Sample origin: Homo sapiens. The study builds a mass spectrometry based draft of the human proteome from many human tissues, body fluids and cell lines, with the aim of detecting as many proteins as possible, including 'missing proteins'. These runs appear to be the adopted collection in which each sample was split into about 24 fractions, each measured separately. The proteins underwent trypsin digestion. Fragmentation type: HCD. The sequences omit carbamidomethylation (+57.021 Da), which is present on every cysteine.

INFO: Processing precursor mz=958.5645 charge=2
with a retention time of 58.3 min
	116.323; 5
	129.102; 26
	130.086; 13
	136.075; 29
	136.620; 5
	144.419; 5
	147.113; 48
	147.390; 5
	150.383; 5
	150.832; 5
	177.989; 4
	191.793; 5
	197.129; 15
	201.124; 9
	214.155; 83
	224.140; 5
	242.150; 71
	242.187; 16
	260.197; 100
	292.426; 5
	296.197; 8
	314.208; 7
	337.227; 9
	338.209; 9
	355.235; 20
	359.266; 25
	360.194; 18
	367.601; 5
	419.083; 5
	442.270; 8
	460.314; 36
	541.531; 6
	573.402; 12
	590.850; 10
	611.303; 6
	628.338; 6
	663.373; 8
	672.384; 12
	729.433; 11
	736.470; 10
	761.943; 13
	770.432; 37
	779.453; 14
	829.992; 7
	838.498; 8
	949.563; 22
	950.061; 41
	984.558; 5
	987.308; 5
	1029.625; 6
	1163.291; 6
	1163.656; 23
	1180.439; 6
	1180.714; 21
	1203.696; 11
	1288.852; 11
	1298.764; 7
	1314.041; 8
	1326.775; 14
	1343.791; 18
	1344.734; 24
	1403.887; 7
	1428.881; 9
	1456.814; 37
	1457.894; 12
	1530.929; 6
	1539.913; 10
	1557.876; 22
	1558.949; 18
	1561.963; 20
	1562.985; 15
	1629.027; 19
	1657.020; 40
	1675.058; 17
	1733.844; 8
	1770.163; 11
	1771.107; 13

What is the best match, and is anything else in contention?
QILSADLRSPVYLTVLK (99%)

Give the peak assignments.
147.113 (y1) | 260.197 (y2) | 359.266 (y3) | 460.314 (y4) | 573.402 (y5) | 736.470 (y6) | 242.150 (b2) | 355.235 (b3) | 442.270 (b4) | 628.338 (b6) | 984.558 (b9) | 1456.814 (b13) | 1557.876 (b14) | 129.102 (y1-H2O) | 130.086 (y1-NH3) | 242.187 (y2-H2O) | 729.433 (y13-NH3++) | 224.140 (b2-H2O) | 337.227 (b3-H2O) | 338.209 (b3-NH3) | 611.303 (b6-NH3) | 1163.656 (b11-NH3) | 663.373 (b12-H2O++) | 770.432 (b14-H2O++) | 214.155 (a2) | 949.563 (precursor-H2O++) | 950.061 (precursor-NH3++) | 197.129 (int PV) | 201.124 (int LS) | 296.197 (int ILS-H2O) | 314.208 (int ILS) | 360.194 (int PVY) | 136.075 (Y immonium)

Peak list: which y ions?
y1, y2, y3, y4, y5 and y6.

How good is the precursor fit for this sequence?
theoretical_mz=958.5644; error=+0.1 ppm.

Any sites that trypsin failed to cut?
1 found, after R8.